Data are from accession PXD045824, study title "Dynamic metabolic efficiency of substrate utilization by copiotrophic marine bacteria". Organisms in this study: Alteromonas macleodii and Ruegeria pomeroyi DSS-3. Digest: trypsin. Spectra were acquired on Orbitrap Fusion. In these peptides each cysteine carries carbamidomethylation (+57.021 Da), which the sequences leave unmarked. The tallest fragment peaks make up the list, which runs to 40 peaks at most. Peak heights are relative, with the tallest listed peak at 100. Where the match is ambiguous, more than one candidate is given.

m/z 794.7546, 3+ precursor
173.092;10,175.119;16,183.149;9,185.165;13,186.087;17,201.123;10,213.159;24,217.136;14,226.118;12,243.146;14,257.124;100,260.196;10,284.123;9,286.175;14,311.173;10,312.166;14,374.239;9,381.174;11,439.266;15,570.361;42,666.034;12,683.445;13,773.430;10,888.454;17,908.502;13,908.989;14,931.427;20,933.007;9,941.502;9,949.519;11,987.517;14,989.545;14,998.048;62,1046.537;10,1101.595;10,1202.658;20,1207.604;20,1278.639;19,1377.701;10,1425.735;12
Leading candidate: AGQMPPADEQGNVYLKLPVNKL
Match confidence: strong, 90%
Elemental formula: C106H172N28O32S | Calculated monoisotopic mass: 2381.2413 Da | Mass error: +0.3 ppm | Explained intensity: 42% | Cleavages seen: 7 of 21 | Source protein: Metallo-beta-lactamase family protein (SPO1030, Q5LUM3) | Protein's organism: Ruegeria pomeroyi | Neutral mass: 2381.242 Da | Stretches of unproven order: A1-Q3, P6-K16, P18-V19, K21-L22
Peak annotations: 257.12 is b3, 260.20 is y2, 284.12 is PAD internal, 311.17 is PVN internal, 374.24 is y3, 381.17 is PPAD internal, 439.27 is PVNK internal, 570.36 is y5, 683.45 is y6, 949.52 is y17^2, 998.05 is y18^2